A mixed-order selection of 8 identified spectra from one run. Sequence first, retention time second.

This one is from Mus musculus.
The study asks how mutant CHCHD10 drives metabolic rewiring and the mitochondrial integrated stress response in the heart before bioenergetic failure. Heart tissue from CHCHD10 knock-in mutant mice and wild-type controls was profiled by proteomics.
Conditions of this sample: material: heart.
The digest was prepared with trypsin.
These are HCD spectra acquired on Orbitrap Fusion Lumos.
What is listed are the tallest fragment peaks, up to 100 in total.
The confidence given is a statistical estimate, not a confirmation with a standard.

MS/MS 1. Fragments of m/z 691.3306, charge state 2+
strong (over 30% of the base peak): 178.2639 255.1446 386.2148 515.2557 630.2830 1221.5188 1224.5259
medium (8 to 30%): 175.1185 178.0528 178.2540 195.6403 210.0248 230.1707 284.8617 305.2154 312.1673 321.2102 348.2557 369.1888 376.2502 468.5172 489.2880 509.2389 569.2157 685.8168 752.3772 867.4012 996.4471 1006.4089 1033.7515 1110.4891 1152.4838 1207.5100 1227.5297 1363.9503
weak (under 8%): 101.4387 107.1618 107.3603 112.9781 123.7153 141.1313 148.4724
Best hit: [TMTpro]-ASSSDDEGGPR
Est. probability: 0.99
Peaks accounted for: 175.1185 = y1; 255.1446 = y2-NH3; 305.2154 = cleaved tag; 312.1673 = y3-NH3; 348.2557 = a1; 369.1888 = y4-NH3; 376.2502 = b1; 386.2148 = y4; 515.2557 = y5; 630.2830 = y6; 752.3772 = b5; 867.4012 = b6; 996.4471 = b7; 1006.4089 = y10; 1110.4891 = b9
Elution time: 10.1 minutes

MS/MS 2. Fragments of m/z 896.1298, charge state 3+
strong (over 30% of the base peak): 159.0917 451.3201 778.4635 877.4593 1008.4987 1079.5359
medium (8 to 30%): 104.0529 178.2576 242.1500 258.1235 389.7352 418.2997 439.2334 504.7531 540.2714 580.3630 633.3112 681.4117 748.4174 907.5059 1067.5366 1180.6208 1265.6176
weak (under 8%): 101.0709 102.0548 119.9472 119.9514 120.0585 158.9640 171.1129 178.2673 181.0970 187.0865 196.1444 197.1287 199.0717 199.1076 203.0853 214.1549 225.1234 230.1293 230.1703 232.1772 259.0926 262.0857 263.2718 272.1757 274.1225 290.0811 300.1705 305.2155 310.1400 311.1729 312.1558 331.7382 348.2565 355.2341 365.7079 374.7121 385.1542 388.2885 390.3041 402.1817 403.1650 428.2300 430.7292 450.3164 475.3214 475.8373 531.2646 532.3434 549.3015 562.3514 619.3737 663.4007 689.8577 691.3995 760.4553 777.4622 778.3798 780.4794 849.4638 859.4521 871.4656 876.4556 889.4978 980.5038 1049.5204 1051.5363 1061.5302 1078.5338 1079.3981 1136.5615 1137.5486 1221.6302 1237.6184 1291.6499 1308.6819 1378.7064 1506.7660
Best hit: [TMTpro]-IGGSEEMAWLQIC[Carbamidomethyl]EPTEK[TMTpro]
Est. probability: 0.99
Peaks accounted for: 101.0709 = imm. Q; 102.0548 = imm. E; 104.0529 = imm. M; 159.0917 = imm. W; 171.1129 = int PT-CO; 181.0970 = int PT-H2O; 199.1076 = int PT; 203.0853 = int MA; 214.1549 = int LQ-CO; 230.1293 = int AW-CO; 242.1500 = int LQ; 258.1235 = int AW; 259.0926 = int EE; 262.0857 = int C[Carbamidomethyl]E-CO; 272.1757 = int WL-CO; 274.1225 = int IC[Carbamidomethyl]; 290.0811 = int C[Carbamidomethyl]E; 300.1705 = int WL; 305.2155 = cleaved tag; 355.2341 = int LQI; 385.1542 = int IC[Carbamidomethyl]E-H2O; 389.7352 = y4²⁺; 390.3041 = a1; 402.1817 = int QIC[Carbamidomethyl]; 403.1650 = int IC[Carbamidomethyl]E; 418.2997 = b1; 428.2300 = int WLQ; 451.3201 = y1; 475.3214 = b2; 532.3434 = b3; 562.3514 = y2-H2O; 580.3630 = y2; 619.3737 = b4; 663.4007 = y3-H2O; 681.4117 = y3; 748.4174 = b5; 760.4553 = y4-H2O; 778.4635 = y4; 849.4638 = a6; 859.4521 = b6-H2O; 877.4593 = b6; 889.4978 = y5-H2O; 907.5059 = y5; 980.5038 = a7; 1008.4987 = b7; 1049.5204 = y6-H2O; 1051.5363 = a8; 1061.5302 = b8-H2O; 1067.5366 = y6; 1079.5359 = b8; 1180.6208 = y7; 1237.6184 = a9; 1265.6176 = b9; 1291.6499 = y8-NH3; 1308.6819 = y8; 1378.7064 = b10; 1506.7660 = b11
Elution time: 89.3 minutes

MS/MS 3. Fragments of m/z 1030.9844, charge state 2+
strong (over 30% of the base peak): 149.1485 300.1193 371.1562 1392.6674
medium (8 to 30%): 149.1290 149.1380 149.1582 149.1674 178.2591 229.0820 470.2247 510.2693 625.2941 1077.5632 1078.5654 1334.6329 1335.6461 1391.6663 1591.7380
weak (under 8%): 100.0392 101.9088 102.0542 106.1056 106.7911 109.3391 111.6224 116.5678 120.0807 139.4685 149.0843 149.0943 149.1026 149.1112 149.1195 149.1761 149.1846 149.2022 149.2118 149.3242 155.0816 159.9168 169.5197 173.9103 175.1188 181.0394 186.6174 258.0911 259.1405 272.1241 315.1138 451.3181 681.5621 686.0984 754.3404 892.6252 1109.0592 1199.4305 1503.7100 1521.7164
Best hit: [Acetyl]-GEAAVAEGPC[Carbamidomethyl]PLLEDSFTR
Est. probability: 0.99
Peaks accounted for: 100.0392 = b1; 102.0542 = imm. E; 120.0807 = imm. F; 155.0816 = int GP; 175.1188 = y1; 229.0820 = b2; 258.0911 = int PC[Carbamidomethyl]; 259.1405 = y2-NH3; 272.1241 = a3; 300.1193 = b3; 315.1138 = int GPC[Carbamidomethyl]; 371.1562 = b4; 470.2247 = b5; 510.2693 = y4; 625.2941 = y5; 754.3404 = y6; 1077.5632 = y9; 1078.5654 = y9 iso1; 1334.6329 = y11; 1391.6663 = y12; 1591.7380 = y14
Elution time: 83.3 minutes

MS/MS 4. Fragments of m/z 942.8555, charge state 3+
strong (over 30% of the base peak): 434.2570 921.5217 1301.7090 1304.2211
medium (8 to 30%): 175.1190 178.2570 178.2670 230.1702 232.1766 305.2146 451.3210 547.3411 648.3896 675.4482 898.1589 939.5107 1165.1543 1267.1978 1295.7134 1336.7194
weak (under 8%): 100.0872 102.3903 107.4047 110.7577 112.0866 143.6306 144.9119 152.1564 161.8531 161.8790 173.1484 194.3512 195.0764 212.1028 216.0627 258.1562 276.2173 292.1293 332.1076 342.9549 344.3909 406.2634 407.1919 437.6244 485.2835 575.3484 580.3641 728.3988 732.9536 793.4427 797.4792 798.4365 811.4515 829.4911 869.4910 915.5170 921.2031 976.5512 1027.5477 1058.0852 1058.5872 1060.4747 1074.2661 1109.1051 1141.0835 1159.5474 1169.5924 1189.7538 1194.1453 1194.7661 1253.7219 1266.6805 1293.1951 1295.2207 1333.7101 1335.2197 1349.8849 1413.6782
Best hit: [TMTpro]-ELTYQTEEDK[TMTpro]K[TMTpro]NLM[Oxidation]R
Est. probability: 0.99
Peaks accounted for: 112.0866 = imm. R-NH3; 175.1190 = y1; 258.1562 = y2-CH4SO; 305.2146 = cleaved tag; 406.2634 = a1; 434.2570 = b1; 485.2835 = y4-CH4SO; 547.3411 = b2; 648.3896 = b3; 793.4427 = b4-H2O; 798.4365 = y14³⁺; 811.4515 = b4; 921.5217 = prec-CH4SO³⁺; 939.5107 = b5; 1169.5924 = b7; 1349.8849 = y6-CH4SO; 1413.6782 = b9
Elution time: 41.2 minutes

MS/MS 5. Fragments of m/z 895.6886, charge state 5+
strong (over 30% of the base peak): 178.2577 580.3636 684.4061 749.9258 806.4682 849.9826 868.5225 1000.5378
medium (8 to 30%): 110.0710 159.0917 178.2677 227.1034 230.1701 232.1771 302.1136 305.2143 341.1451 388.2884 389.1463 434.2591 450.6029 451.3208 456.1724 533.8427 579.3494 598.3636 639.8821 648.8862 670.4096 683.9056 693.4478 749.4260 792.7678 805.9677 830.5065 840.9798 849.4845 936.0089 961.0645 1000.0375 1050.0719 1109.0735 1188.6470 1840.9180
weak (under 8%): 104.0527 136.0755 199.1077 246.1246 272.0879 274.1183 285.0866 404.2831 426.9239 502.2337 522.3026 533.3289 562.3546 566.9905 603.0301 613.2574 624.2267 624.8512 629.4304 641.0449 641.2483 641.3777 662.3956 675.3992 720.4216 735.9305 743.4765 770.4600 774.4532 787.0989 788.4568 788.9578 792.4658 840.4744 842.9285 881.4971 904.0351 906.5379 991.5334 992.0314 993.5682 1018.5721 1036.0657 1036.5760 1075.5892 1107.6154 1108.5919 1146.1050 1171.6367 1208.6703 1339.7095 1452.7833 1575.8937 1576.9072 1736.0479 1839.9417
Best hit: [TMTpro]-EVTK[TMTpro]ETAMLSWDVPENDGGAPVK[TMTpro]NYHIEK[TMTpro]
Est. probability: 0.99
Peaks accounted for: 104.0527 = imm. M; 110.0710 = imm. H; 136.0755 = imm. Y; 159.0917 = imm. W; 199.1077 = int PE-CO; 227.1034 = int PE; 246.1246 = int SW-CO; 274.1183 = int SW; 302.1136 = int WD; 305.2143 = cleaved tag; 341.1451 = int PEN; 389.1463 = int SWD; 434.2591 = b1; 451.3208 = y1; 456.1724 = int PEND; 502.2337 = int LSWD; 533.3289 = b2; 533.8427 = b4²⁺; 562.3546 = y2-H2O; 579.3494 = y9³⁺; 580.3636 = y2; 598.3636 = b5²⁺; 603.0301 = y10³⁺; 629.4304 = int PVK[TMTpro]; 639.8821 = b6-H2O²⁺; 641.0449 = y12³⁺; 641.3777 = y12³⁺ iso1; 648.8862 = b6²⁺; 675.3992 = b7-H2O²⁺; 684.4061 = b7²⁺; 693.4478 = y3; 743.4765 = int PVK[TMTpro]N; 749.9258 = b8²⁺; 770.4600 = y7²⁺; 792.7678 = y16³⁺; 806.4682 = b9²⁺; 830.5065 = y4; 840.9798 = b10-H2O²⁺; 849.9826 = b10²⁺; 868.5225 = y9²⁺; 904.0351 = y10²⁺; 906.5379 = int PVK[TMTpro]NY; 961.0645 = y12²⁺; 991.5334 = b12-H2O²⁺; 992.0314 = b12-NH3²⁺; 993.5682 = y5; 1000.5378 = b12²⁺; 1018.5721 = y13²⁺; 1050.0719 = b13²⁺; 1075.5892 = y14²⁺; 1107.6154 = y6; 1188.6470 = y16²⁺; 1736.0479 = y9
Elution time: 70.6 minutes

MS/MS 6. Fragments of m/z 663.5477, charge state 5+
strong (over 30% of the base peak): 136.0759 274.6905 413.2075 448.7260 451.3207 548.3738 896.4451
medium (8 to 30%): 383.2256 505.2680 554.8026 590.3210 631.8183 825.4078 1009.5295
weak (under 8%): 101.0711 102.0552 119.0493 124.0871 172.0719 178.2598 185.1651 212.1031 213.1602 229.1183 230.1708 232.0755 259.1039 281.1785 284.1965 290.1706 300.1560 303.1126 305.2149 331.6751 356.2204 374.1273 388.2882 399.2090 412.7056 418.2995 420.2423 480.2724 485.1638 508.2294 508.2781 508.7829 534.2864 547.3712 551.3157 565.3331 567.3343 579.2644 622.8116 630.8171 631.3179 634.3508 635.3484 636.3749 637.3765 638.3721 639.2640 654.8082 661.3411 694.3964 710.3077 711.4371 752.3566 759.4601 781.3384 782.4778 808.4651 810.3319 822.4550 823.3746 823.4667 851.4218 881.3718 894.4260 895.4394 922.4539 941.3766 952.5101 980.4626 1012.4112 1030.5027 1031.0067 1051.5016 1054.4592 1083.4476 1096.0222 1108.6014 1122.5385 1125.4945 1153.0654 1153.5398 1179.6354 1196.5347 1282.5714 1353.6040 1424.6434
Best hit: [TMTpro]-DGGQYALVAAC[Carbamidomethyl]AAGGQGHAMIVEAYPK[TMTpro]
Est. probability: 0.99
Peaks accounted for: 101.0711 = imm. Q; 102.0552 = imm. E; 136.0759 = imm. Y; 185.1651 = int LV-CO; 213.1602 = int LV; 229.1183 = int VE; 232.0755 = int AC[Carbamidomethyl]; 274.6905 = y2²⁺; 284.1965 = int ALV; 300.1560 = int VEA; 303.1126 = int AAC[Carbamidomethyl]; 305.2149 = cleaved tag; 356.2204 = y3²⁺; 383.2256 = y4-NH3²⁺; 420.2423 = b1; 451.3207 = y1; 534.2864 = b3; 548.3738 = y2; 711.4371 = y3; 782.4778 = y4; 825.4078 = b5; 896.4451 = b6; 952.5101 = y16²⁺; 1009.5295 = b7; 1030.5027 = b19²⁺; 1031.0067 = b19²⁺ iso1; 1096.0222 = b20²⁺; 1108.6014 = b8; 1179.6354 = b9
Elution time: 71.8 minutes

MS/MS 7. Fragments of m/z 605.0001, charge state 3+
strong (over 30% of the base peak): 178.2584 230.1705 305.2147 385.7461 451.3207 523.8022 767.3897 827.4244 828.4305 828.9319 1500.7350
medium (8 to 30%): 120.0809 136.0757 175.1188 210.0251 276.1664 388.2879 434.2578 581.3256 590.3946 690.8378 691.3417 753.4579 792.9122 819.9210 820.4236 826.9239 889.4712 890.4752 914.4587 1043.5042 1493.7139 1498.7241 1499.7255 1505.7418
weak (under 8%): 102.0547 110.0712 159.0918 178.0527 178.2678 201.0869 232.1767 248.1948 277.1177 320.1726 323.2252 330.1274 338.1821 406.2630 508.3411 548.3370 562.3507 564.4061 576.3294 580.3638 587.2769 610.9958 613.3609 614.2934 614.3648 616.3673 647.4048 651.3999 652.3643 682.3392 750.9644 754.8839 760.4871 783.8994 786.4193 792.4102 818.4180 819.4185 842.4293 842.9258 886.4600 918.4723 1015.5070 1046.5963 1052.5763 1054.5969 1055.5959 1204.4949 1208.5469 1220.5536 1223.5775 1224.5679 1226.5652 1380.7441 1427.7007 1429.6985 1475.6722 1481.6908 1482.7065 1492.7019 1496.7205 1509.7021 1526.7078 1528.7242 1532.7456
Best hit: [TMTpro]-EFADFEYRK[TMTpro]
Est. probability: 0.99
Peaks accounted for: 102.0547 = imm. E; 120.0809 = imm. F; 136.0757 = imm. Y; 305.2147 = cleaved tag; 385.7461 = y3²⁺; 406.2630 = a1; 434.2578 = b1; 451.3207 = y1; 523.8022 = y5²⁺; 581.3256 = b2; 590.3946 = y2-NH3; 652.3643 = b3; 753.4579 = y3-NH3; 767.3897 = b4; 886.4600 = a5; 914.4587 = b5; 1015.5070 = a6; 1043.5042 = b6; 1046.5963 = y5
Elution time: 54.9 minutes

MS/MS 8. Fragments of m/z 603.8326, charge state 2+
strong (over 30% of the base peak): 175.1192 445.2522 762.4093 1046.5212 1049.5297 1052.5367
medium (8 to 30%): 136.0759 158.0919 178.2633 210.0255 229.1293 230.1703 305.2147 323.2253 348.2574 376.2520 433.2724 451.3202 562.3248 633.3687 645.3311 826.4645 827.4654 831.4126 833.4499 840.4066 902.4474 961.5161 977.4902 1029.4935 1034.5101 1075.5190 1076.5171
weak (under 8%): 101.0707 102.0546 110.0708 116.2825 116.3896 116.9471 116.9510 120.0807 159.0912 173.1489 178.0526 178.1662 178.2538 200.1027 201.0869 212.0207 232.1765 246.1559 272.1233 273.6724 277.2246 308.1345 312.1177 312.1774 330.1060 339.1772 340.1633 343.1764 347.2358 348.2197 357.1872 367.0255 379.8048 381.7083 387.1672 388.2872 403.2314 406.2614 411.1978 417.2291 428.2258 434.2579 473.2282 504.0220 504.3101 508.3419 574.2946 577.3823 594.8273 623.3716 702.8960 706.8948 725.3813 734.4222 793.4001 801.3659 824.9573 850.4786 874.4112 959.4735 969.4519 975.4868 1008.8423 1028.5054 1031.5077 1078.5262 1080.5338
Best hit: [TMTpro]-AWAEAQAR
Est. probability: 0.99
Peaks accounted for: 101.0707 = imm. Q; 102.0546 = imm. E; 158.0919 = y1-NH3; 159.0912 = imm. W; 175.1192 = y1; 229.1293 = y2-NH3; 246.1559 = y2; 272.1233 = int AEA; 305.2147 = cleaved tag; 348.2574 = a1; 357.1872 = y3-NH3; 376.2520 = b1; 387.1672 = int WAE; 428.2258 = y4-NH3; 445.2522 = y4; 574.2946 = y5; 594.8273 = prec-H2O²⁺; 633.3687 = b3; 645.3311 = y6; 762.4093 = b4; 831.4126 = y7; 833.4499 = b5; 961.5161 = b6
Elution time: 28.4 minutes